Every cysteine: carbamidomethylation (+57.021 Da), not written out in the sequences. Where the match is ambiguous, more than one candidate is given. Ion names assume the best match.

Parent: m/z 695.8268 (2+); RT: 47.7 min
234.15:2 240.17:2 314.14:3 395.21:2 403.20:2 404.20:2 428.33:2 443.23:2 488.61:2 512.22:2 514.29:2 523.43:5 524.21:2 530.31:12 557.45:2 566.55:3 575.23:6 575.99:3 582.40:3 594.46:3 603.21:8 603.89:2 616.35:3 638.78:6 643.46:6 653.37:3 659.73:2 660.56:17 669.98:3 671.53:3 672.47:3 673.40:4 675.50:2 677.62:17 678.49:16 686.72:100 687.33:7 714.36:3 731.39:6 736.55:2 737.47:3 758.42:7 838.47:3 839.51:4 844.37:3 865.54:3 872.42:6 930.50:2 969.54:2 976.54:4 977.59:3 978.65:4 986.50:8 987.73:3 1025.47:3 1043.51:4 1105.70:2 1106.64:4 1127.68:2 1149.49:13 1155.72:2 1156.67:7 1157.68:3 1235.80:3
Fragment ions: 314.14 -> y2; 443.23 -> y3; 530.31 -> y4; 643.46 -> y5; 758.42 -> y6; 872.42 -> y7; 986.50 -> y8; 1149.49 -> y9; 512.22 -> y4-H2O; 969.54 -> y8-NH3; 616.35 -> b5-NH3; 731.39 -> b6-NH3; 844.37 -> b7-NH3; 930.50 -> b8-H2O; 686.72 -> p-H2O++
Sequences that fit:
#1 QIYNNDISEER[Label:13C(6)15N(4)] | almost certain
Mods: a heavy SILAC label on R11
Share of listed intensity explained: 47%
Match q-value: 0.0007
From protein: Uncharacterized protein (NWMN_0969, A0A0H3KFQ4)
Residues: 317-327

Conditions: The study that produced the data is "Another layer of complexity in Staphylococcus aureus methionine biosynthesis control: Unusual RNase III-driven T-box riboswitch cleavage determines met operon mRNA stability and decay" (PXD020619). Sample from Staphylococcus aureus subsp. aureus str. Newman. The peptides come from proteins digested with trypsin. Fragmentation | CID. MS2 resolution: low (0.5 m/z tolerance).